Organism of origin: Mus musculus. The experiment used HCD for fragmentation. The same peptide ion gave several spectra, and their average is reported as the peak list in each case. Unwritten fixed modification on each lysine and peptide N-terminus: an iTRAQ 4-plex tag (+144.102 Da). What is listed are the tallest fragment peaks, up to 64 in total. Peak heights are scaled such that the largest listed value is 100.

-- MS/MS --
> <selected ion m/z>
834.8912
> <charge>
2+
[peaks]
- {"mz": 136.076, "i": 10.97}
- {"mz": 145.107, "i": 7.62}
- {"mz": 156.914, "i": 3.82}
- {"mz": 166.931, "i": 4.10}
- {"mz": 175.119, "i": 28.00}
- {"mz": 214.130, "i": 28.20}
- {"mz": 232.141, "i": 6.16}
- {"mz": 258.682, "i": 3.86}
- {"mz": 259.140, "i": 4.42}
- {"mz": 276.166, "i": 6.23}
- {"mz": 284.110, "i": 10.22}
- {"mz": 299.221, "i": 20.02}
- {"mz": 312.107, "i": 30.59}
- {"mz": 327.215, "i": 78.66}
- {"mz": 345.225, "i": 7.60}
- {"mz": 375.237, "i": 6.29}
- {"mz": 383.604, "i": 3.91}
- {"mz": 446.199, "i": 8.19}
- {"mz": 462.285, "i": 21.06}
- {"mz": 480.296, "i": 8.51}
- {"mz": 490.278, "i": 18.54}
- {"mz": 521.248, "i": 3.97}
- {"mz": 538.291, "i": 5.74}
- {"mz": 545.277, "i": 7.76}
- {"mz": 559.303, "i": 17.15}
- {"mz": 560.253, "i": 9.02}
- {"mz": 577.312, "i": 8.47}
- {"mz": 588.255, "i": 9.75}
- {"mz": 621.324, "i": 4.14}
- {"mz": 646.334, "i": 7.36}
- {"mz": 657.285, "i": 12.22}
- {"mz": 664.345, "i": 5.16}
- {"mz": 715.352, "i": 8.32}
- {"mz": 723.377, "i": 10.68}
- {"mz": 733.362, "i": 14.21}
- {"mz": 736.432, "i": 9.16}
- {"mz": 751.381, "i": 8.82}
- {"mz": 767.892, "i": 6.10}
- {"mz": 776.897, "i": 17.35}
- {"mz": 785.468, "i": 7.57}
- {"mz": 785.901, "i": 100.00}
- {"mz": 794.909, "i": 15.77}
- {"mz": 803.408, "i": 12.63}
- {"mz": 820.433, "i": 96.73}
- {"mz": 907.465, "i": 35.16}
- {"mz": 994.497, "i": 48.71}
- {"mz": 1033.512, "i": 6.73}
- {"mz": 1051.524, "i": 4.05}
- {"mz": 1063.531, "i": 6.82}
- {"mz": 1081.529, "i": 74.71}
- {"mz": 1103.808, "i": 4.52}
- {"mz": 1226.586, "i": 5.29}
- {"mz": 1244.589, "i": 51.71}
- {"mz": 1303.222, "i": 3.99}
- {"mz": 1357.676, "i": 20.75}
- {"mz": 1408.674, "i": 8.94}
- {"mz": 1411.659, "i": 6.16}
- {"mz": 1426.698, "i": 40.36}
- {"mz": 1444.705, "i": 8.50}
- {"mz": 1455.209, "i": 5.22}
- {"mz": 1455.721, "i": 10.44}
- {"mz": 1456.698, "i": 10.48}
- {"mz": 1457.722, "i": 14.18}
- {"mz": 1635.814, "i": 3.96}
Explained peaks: 175.119 y1+ +R; 276.166 y2+ +T; 375.237 y3+ +V; 723.377 y7+; 820.433 y8+ +P; 907.465 y9+ +S; 994.497 y10+ +S; 1081.529 y11+ +S; 1244.589 y12+ +Y; 1357.676 y13+ +L; 312.107 b1+ +S[Phospho]; 588.255 b3+ +LY; 259.140 y2-NH3+; 803.408 y8-NH3+; 1226.586 y12-H2O+; 327.215 b2-H3PO4+; 490.278 b3-H3PO4+; 577.312 b4-H3PO4+; 657.285 b4-H2O+; 664.345 b5-H3PO4+; 751.381 b6-H3PO4+; 1033.512 b10-H3PO4+; 284.110 a1+; 785.901 precursor-H3PO4++; 446.199 int. PGGAY; 545.277 int. PGGAYV; 136.076 imm Y; 145.107 intact tag
Proposed peptide: S[Phospho]LYSSSPGGAYVTR
How sure: 0.99
Alternatives: -
Intensity explained: 67% | Bonds covered: 10 of 13 | Protein match: Vimentin (Vim, P20152) | Residues: 51-64 | Organism: Mus musculus | Stretches of unproven order: G8-Y11